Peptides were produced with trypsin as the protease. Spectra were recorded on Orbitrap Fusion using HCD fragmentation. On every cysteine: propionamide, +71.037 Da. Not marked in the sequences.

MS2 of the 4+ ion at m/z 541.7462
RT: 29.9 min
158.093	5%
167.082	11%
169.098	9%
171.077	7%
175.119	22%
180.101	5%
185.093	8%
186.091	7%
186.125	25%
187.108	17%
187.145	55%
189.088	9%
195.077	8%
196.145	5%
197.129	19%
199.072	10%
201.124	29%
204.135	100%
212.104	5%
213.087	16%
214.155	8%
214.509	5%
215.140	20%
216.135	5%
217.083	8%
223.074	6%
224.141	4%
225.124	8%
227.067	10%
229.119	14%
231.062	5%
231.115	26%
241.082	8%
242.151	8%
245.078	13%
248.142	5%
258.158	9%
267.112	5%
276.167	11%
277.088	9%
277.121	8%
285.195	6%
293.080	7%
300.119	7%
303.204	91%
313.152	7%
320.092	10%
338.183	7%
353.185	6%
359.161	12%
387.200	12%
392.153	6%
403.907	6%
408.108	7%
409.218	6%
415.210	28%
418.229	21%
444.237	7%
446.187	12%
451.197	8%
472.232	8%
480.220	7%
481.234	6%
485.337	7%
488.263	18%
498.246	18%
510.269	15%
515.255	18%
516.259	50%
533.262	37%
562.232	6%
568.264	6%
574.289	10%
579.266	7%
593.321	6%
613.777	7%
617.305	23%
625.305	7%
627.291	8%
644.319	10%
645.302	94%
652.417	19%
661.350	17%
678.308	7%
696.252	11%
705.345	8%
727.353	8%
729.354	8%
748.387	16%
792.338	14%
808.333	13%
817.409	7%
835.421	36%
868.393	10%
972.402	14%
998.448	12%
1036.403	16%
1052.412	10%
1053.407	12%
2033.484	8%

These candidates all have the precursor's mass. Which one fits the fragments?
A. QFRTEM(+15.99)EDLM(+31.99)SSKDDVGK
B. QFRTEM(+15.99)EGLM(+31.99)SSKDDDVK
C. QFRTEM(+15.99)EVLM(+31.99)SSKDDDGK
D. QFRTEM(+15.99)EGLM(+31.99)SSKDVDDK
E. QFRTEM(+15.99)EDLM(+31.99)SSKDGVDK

Answer A: QFRTEM(+15.99)EDLM(+31.99)SSKDDVGK.

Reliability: good, 90%
Fragment ions: 204.135 (y2) | 303.204 (y3) | 418.229 (y4) | 533.262 (y5) | 661.350 (y6) | 748.387 (y7) | 835.421 (y8) | 998.448 (y9) | 613.777 (y11^2) | 678.308 (y12^2) | 186.125 (y2-H2O) | 187.108 (y2-NH3) | 285.195 (y3-H2O) | 515.255 (y5-H2O) | 817.409 (y8-H2O) | 415.210 (b3-NH3) | 516.259 (b4-NH3) | 644.319 (b5-H2O) | 645.302 (b5-NH3) | 792.338 (b6-NH3) | 1036.403 (b8-NH3) | 972.402 (b16-NH3^2) | 248.142 (a2) | 201.124 (DL-CO internal) | 216.135 (SK internal) | 217.083 (ED-CO internal) | 227.067 (ED-H2O internal) | 229.119 (DL internal) | 231.062 (DD internal) | 245.078 (ED internal) | 258.158 (RT internal) | 277.088 (EM(+15.99) internal) | 277.121 (LM(+31.99) internal) | 387.200 (RTE internal) | 392.153 (DLM(+31.99) internal) | 446.187 (SKDD internal)